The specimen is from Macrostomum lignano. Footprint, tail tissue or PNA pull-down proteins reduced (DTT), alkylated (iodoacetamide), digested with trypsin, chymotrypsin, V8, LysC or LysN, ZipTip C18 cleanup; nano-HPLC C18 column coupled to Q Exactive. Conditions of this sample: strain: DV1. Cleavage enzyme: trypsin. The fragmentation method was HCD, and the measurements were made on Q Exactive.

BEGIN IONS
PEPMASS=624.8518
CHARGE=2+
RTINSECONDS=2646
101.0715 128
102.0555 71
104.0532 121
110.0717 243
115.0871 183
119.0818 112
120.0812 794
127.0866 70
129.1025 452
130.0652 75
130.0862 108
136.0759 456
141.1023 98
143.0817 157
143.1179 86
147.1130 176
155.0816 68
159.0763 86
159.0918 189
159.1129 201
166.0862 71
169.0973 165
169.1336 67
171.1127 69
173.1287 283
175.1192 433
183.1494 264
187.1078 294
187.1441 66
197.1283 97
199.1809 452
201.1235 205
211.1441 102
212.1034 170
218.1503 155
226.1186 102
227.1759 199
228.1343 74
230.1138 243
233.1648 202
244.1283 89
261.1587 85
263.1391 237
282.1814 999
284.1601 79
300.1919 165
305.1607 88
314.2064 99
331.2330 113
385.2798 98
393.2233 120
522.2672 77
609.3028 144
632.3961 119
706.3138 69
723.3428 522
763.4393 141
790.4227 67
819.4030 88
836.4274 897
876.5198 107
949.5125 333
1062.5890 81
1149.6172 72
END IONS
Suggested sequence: VSLILNSEAFR
How sure: 0.99
Next best: none
Calculated monoisotopic mass: 1247.6874 Da
Precursor error: +1.3 ppm
Share of listed intensity explained: 56%
Cleavages seen: 9 of 10
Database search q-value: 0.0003
Neutral mass: 1247.689 Da
Order not fixed by the main ion series: A9-F10
What each peak is:
102.0555: imm(E)
120.0812: imm(F)
159.1129: a2
169.0973: b2-H2O
173.1287: SL-CO internal
175.1192: y1
187.1078: b2
199.1809: LI-CO internal
201.1235: SL internal
227.1759: LI internal
228.1343: LN internal
282.1814: b3-H2O
300.1919: b3
305.1607: y2-NH3
314.2064: SLI internal
393.2233: y3
522.2672: y4
609.3028: y5
706.3138: y6-NH3
723.3428: y6
819.4030: y7-NH3
836.4274: y7
949.5125: y8
1062.5890: y9
1149.6172: y10